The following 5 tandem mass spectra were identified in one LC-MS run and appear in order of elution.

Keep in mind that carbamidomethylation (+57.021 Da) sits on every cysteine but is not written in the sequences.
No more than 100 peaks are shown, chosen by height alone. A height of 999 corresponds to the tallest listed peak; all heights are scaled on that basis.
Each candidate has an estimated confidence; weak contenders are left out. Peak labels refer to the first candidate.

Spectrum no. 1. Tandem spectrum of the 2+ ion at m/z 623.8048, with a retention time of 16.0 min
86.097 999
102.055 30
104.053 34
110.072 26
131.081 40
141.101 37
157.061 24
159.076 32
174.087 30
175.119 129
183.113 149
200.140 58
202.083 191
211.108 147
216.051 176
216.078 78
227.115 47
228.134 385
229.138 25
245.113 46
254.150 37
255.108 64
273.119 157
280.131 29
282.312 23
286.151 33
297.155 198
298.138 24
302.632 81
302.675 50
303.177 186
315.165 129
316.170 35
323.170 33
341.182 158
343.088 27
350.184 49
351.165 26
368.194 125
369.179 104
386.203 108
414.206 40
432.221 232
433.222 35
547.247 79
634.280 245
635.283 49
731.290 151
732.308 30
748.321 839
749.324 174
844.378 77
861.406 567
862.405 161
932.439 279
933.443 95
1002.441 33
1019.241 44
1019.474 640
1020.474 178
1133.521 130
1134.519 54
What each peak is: 175.119 (y(1) +R), 303.177 (y(2) +Q), 432.221 (y(3) +E), 547.247 (y(4) +D), 634.280 (y(5) +S), 748.321 (y(6) +N), 861.406 (y(7) +I), 932.439 (y(8) +A), 1019.474 (y(9) +S), 1133.521 (y(10) +N), 228.134 (b(2) +IN), 315.165 (b(3) +S), 386.203 (b(4) +A), 286.151 (y(2)-NH3), 414.206 (y(3)-H2O), 731.290 (y(6)-NH3), 844.378 (y(7)-NH3), 1002.441 (y(9)-NH3), 211.108 (b(2)-NH3), 297.155 (b(3)-H2O), 298.138 (b(3)-NH3), 368.194 (b(4)-H2O), 369.179 (b(4)-NH3), 200.140 (a(2)), 131.081 (int. SA-CO), 159.076 (int. SA), 174.087 (int. NS-CO), 202.083 (int. NS), 255.108 (int. NSA-H2O), 273.119 (int. NSA), 86.097 (imm L/I), 102.055 (imm E), 229.138 (b(2) 13C), 316.170 (b(3) 13C), 433.222 (y(3) 13C), 635.283 (y(5) 13C), 749.324 (y(6) 13C), 862.405 (y(7) 13C), 933.443 (y(8) 13C), 1020.474 (y(9) 13C), 1134.519 (y(10) 13C)
Suggested sequence: INSAINSDEQR
Certainty: 0.99
Not ruled out: none

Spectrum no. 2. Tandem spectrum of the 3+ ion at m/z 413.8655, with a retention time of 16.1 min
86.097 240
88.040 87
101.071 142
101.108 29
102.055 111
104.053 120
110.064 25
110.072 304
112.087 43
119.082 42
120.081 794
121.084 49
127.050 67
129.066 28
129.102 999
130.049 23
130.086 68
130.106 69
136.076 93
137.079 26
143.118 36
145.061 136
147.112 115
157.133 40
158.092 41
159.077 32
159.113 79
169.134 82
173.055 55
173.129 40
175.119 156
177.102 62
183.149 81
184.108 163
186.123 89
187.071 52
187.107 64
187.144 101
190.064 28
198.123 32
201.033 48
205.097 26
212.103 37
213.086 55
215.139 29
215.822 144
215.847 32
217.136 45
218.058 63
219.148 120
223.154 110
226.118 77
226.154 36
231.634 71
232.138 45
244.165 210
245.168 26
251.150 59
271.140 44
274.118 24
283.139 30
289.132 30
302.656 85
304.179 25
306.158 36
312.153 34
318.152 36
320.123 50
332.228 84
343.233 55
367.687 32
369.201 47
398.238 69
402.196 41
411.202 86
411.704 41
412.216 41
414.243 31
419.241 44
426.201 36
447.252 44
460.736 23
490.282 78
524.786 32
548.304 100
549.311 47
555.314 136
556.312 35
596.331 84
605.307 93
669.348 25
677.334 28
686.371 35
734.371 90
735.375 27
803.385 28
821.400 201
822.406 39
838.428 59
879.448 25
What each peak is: 147.112 (y(1) +K), 332.228 (y(3) +GK), 447.252 (y(4) +D), 548.304 (y(5) +T), 734.371 (y(7) +GE), 367.687 (y(7)++), 821.400 (y(8) +S), 411.202 (y(8)++), 460.736 (y(9)++ +V), 173.055 (b(2) +DG), 320.123 (b(3) +F), 129.102 (y(1)-H2O), 130.086 (y(1)-NH3), 803.385 (y(8)-H2O), 402.196 (y(8)-H2O++), 88.040 (a(1)), 145.061 (a(2)), 101.108 (imm K), 102.055 (imm E), 120.081 (imm F), 121.084 (imm F 13C), 130.106 (y(1)-H2O 13C), 411.704 (y(8)++ 13C), 549.311 (y(5) 13C), 735.375 (y(7) 13C)
Suggested sequence: DGFVSGETDGKK
Certainty: 0.99
Not ruled out: none
Another precursor seems to contribute: HIAGEKDAIMR/3 at m/z 414.22, with 175.119 (y(1)), 251.150 (b(2)), 306.158 (y(2)), 419.241 (y(3)), 490.282 (y(4)), 605.307 (y(5)), 822.406 (b(8))

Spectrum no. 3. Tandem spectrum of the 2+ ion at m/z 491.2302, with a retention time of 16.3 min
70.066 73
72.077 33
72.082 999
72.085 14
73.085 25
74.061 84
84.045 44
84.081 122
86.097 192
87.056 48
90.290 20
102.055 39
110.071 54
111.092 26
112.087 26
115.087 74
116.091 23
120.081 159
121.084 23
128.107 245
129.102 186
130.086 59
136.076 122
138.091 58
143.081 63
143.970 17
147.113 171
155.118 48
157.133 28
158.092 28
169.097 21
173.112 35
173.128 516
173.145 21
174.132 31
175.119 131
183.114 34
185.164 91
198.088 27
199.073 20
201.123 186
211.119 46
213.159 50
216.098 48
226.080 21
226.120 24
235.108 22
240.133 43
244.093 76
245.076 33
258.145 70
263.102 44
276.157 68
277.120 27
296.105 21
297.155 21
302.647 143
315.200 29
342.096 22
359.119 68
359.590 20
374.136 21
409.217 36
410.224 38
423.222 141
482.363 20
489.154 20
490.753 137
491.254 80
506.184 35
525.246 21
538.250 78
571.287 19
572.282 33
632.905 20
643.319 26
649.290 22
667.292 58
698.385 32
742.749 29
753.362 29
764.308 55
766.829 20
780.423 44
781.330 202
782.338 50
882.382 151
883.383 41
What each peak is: 147.113 (y(1) +K), 276.157 (y(2) +E), 423.222 (y(3) +F), 538.250 (y(4) +D), 667.292 (y(5) +E), 781.330 (y(6) +N), 882.382 (y(7) +T), 201.123 (b(2) +VT), 129.102 (y(1)-H2O), 130.086 (y(1)-NH3), 258.145 (y(2)-H2O), 764.308 (y(6)-NH3), 183.114 (b(2)-H2O), 297.155 (b(3)-H2O), 173.128 (a(2)), 198.088 (int. TN-H2O), 216.098 (int. TN), 226.080 (int. NE-H2O), 235.108 (int. DF-CO), 244.093 (int. NE), 245.076 (int. ED), 263.102 (int. DF), 359.119 (int. NED), 506.184 (int. NEDF), 72.082 (imm V), 74.061 (imm T), 84.045 (imm E-H2O), 84.081 (imm K-NH3), 87.056 (imm N), 102.055 (imm E), 120.081 (imm F), 73.085 (imm V 13C), 121.084 (imm F 13C), 174.132 (a(2) 13C), 782.338 (y(6) 13C), 883.383 (y(7) 13C)
Suggested sequence: VTNEDFEK
Certainty: 0.99
Not ruled out: none

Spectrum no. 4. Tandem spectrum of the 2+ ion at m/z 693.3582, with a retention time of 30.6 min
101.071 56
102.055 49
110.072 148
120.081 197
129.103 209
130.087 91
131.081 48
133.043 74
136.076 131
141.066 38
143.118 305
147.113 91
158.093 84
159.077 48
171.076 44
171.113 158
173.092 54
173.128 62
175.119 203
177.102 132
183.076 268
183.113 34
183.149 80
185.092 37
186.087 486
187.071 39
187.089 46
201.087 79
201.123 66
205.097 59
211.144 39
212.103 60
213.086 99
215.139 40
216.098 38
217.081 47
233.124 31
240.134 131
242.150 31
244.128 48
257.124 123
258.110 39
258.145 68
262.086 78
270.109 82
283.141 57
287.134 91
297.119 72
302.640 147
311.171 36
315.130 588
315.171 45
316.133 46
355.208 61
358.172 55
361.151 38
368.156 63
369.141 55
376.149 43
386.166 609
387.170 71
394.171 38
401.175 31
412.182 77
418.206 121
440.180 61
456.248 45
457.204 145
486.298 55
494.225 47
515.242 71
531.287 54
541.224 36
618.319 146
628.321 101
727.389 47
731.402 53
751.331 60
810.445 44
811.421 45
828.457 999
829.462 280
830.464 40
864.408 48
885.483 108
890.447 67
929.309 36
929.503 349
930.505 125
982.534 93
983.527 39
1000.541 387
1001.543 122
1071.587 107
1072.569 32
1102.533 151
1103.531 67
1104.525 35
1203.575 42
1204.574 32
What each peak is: 175.119 (y(1) +R), 418.206 (y(4) +GGE), 531.287 (y(5) +L), 618.319 (y(6) +S), 731.402 (y(7) +L), 828.457 (y(8) +P), 929.503 (y(9) +T), 1000.541 (y(10) +A), 1071.587 (y(11) +A), 201.087 (b(2) +(ac)-SA), 315.130 (b(3) +N), 386.166 (b(4) +A), 457.204 (b(5) +A), 158.093 (y(1)-NH3), 401.175 (y(4)-NH3), 810.445 (y(8)-H2O), 456.248 (y(9)-H2O++), 982.534 (y(10)-H2O), 183.076 (b(2)-H2O), 297.119 (b(3)-H2O), 368.156 (b(4)-H2O), 369.141 (b(4)-NH3), 440.180 (b(5)-NH3), 541.224 (b(6)-NH3), 102.055 (a(1)), 173.092 (a(2)), 287.134 (a(3)), 358.172 (a(4)), 143.118 (int. LG-CO), 159.077 (int. GE-CO), 171.113 (int. LG), 173.128 (int. LS-CO), 183.113 (int. LS-H2O), 183.149 (int. PL-CO), 186.087 (int. AN), 187.071 (int. GE), 201.123 (int. LS), 211.144 (int. PL), 240.134 (int. SLG-H2O), 244.128 (int. AAT), 257.124 (int. ANA), 258.145 (int. SLG), 187.089 (int. AN 13C), 316.133 (b(3) 13C), 387.170 (b(4) 13C), 829.462 (y(8) 13C), 830.464 (y(8) 13C2), 930.505 (y(9) 13C), 1001.543 (y(10) 13C)
Suggested sequence: (ac)-SANAATPLSLGGER
Certainty: 0.99
Not ruled out: none

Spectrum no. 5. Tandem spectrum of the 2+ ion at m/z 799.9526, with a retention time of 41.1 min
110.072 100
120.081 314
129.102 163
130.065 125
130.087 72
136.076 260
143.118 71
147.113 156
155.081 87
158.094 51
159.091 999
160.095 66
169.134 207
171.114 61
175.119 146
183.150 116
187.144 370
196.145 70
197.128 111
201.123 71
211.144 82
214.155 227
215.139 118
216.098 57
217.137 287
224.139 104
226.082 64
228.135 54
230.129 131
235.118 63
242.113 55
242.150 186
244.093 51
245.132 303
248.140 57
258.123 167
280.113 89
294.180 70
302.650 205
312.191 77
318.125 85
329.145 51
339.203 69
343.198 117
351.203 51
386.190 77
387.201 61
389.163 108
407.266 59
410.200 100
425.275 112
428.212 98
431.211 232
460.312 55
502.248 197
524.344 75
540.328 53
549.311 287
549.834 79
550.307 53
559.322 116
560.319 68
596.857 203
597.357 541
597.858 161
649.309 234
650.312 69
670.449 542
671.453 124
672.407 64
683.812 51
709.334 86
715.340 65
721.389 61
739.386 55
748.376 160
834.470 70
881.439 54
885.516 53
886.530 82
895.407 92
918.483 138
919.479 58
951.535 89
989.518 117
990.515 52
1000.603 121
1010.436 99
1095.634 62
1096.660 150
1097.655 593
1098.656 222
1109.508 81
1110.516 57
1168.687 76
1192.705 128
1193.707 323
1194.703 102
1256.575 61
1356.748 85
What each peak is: 147.113 (y(1) +K), 460.312 (y(4) +TIV), 670.449 (y(6) +PL), 1000.603 (y(10)), 1097.655 (y(11) +P), 1168.687 (y(12) +A), 245.132 (b(2) +IM), 431.211 (b(3) +W), 502.248 (b(4) +A), 129.102 (y(1)-H2O), 130.087 (y(1)-NH3), 540.328 (y(11)-H2O++), 217.137 (a(2)), 242.113 (int. PGS), 312.191 (int. PLT), 329.145 (int. PGSS), 389.163 (int. MWA), 425.275 (int. PLTI), 428.212 (int. PGSSV), 524.344 (int. PLTIV), 159.091 (imm W), 160.095 (imm W 13C), 671.453 (y(6) 13C), 1098.656 (y(11) 13C)
Suggested sequence: IMWAPGSSVPLTIVK
Certainty: 0.99
Not ruled out: none
Another precursor seems to contribute: TIQFVDWCPTGFK/2 at m/z 799.89, with 215.139 (b(2)), 294.180 (y(2)), 343.198 (b(3)), 351.203 (y(3)), 709.334 (y(6)), 895.407 (y(7)), 1010.436 (y(8)), 1109.508 (y(9)), 1256.575 (y(10))

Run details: Species sampled: Echinococcus multilocularis. Conditions of this sample: material: metacestode vesicle tissue; method: nanoLC C18, Q Exactive, data-dependent label-free. The digesting enzyme was trypsin. Fragmentation by HCD.